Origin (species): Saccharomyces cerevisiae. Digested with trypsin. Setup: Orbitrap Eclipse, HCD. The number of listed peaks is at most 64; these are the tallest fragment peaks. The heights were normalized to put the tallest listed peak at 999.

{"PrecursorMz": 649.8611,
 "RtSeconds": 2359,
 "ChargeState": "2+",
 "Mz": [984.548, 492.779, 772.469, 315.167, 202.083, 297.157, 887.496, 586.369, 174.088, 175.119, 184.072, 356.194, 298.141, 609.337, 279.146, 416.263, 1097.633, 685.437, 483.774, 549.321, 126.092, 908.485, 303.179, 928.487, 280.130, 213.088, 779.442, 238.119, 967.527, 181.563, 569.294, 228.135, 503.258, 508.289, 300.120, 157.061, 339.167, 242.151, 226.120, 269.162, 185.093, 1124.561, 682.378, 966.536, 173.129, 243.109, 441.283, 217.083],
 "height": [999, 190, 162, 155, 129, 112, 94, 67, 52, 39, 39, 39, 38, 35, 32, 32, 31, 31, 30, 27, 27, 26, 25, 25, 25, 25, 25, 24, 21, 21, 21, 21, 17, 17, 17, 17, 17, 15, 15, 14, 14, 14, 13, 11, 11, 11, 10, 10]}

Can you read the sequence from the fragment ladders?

Charge 2+ and m/z 649.8611 put the neutral mass of the precursor at 1297.708 Da.

We read the y series from the C-terminus, starting from water plus a proton (19.018):
y1 175.119: +156.101 = R
y2 303.179: +128.060 = Q
y3 416.263: +113.084 = L/I
y 586.369: +170.106 = a gap that could be A + V, or G + L/I
y 685.437: +99.068 = V
y 772.469: +87.032 = S
y 887.496: +115.027 = D
y 984.548: +97.052 = P
y 1097.633: +113.085 = L/I
Final y -> MH+: 201.08 = a gap that could be N + S

b ions in order from the N-terminus, measured from a proton (1.007):
b2 202.083: +201.076 = a gap that could be N + S
b3 315.167: +113.084 = L/I

What the steps support is [201.076 Da]LPDSV[170.106 Da]LQR; they leave the rest open. L stands for leucine or isoleucine, which have the same mass.

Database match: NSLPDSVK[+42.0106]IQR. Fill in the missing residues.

201.076 Da is NS, whose residues add up to 201.075.
170.106 Da is K[+42.0106], whose residues add up to 170.106.
Total: 1297.699 Da calculated, 1297.708 Da from the precursor.

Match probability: 99%
Peak labels:
m/z 175.119: y1
m/z 303.179: y2
m/z 416.263: y3
m/z 586.369: y4
m/z 685.437: y5
m/z 772.469: y6
m/z 887.496: y7
m/z 984.548: y8
m/z 492.779: y8^2+
m/z 1097.633: y9
m/z 549.321: y9^2+
m/z 202.083: b2
m/z 315.167: b3
m/z 966.536: y8-H2O
m/z 967.527: y8-NH3
m/z 483.774: y8-H2O^2+
m/z 184.072: b2-H2O
m/z 297.157: b3-H2O
m/z 298.141: b3-NH3
m/z 174.088: a2
m/z 185.093: internal-PD-CO
m/z 213.088: internal-PD
m/z 242.151: internal-IQ
m/z 300.120: internal-PDS
m/z 569.294: internal-PDSVK[+42.0106]
m/z 682.378: internal-PDSVK[+42.0106]I
m/z 126.092: imm K(ac)-NH3